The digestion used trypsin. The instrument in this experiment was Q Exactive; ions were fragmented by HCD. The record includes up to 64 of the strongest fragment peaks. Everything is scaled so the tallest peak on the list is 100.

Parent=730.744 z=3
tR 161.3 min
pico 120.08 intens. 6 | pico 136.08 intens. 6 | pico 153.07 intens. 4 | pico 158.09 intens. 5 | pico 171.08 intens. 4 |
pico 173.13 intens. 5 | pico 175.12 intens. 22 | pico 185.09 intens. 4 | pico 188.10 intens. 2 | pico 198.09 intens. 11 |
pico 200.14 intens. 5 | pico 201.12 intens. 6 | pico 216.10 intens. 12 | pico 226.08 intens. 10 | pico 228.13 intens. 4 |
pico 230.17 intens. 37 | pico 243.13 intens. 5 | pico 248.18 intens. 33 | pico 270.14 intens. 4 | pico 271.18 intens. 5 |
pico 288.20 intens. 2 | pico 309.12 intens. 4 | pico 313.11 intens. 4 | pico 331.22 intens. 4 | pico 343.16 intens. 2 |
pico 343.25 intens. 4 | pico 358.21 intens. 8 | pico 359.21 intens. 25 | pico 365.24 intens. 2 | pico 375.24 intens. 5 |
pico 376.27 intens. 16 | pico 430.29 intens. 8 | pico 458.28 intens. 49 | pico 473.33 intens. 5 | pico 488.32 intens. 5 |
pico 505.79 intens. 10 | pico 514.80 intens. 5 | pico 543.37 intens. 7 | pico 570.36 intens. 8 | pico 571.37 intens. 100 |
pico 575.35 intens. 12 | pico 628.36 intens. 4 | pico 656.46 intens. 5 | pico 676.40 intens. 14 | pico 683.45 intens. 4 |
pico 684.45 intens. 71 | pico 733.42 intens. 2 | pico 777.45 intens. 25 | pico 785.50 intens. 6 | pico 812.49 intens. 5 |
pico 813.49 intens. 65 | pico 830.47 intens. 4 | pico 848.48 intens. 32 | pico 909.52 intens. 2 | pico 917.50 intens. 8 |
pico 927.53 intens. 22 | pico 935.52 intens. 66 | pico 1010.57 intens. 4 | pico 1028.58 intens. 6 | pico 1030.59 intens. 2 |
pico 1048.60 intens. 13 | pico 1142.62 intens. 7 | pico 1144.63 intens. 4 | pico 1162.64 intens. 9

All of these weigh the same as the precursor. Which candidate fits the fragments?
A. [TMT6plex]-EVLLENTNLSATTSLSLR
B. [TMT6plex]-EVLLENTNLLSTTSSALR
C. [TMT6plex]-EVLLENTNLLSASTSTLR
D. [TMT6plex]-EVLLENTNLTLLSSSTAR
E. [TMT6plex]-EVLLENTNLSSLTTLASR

Answer: A

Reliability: 0.99
Fragment ions: 175.12 [y1], 288.20 [y2], 375.24 [y3], 488.32 [y4], 575.35 [y5], 676.40 [y6], 777.45 [y7], 848.48 [y8], 935.52 [y9], 1048.60 [y10], 1162.64 [y11], 359.21 [b1], 458.28 [b2], 571.37 [b3], 684.45 [b4], 813.49 [b5], 927.53 [b6], 1028.58 [b7], 1142.62 [b8], 158.09 [y1-NH3], 271.18 [y2-NH3], 358.21 [y3-NH3], 830.47 [y8-H2O], 917.50 [y9-H2O], 1030.59 [y10-H2O], 1144.63 [y11-H2O], 909.52 [b6-H2O], 1010.57 [b7-H2O], 331.22 [a1], 430.29 [a2], 543.37 [a3], 656.46 [a4], 785.50 [a5], 173.13 [internal LS-CO], 188.10 [internal NT-CO], 198.09 [internal NT-H2O], 200.14 [internal NL-CO], 201.12 [internal LS], 216.10 [internal NT], 228.13 [internal NL], 243.13 [internal LE], 230.17 [intact tag]